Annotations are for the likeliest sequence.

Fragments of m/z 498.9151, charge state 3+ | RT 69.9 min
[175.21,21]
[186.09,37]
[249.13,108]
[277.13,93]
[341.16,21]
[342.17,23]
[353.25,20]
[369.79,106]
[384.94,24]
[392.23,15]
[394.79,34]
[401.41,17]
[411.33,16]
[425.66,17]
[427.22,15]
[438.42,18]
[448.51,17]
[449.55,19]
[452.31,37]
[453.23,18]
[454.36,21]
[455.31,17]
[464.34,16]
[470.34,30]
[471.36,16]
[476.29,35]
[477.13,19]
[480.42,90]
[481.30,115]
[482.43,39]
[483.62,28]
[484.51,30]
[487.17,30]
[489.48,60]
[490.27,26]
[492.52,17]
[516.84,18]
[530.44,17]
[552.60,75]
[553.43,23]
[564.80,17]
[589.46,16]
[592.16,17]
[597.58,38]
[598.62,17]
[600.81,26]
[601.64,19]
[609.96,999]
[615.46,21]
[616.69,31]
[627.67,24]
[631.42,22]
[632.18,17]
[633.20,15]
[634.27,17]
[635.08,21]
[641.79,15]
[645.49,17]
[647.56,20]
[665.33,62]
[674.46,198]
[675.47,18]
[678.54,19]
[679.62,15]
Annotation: 609.96 is y11 2+, 674.46 is y12 2+, 249.13 is a2, 277.13 is b2, 452.31 is y8 2+, 476.29 is y4, 394.79 is y7 2+
Ranked matches:
#1 FEDAEDIAKESLK 0.99
Calculated monoisotopic mass: 1493.7250 Da
Mass error: -1.0 ppm
Matched intensity: 49%
Measured neutral mass: 1493.723 Da
Stretches of unproven order: D3-E5, I7-K9, E10-K13

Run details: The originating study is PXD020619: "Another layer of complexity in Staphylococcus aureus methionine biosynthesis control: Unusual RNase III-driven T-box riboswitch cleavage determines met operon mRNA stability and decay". Species: Staphylococcus aureus subsp. aureus str. Newman. The sample: strain: Newman; material: cells; medium: chemically defined medium without methionine; treatment: methionine addition after methionine deprivation; dose: 10 mM methionine; time: 240 min after methionine addition; method: Orbitrap Elite, label-free. Digestion of the proteins employed trypsin. Fragmentation method: CID. The fragment scans are low resolution (about ±0.5 m/z).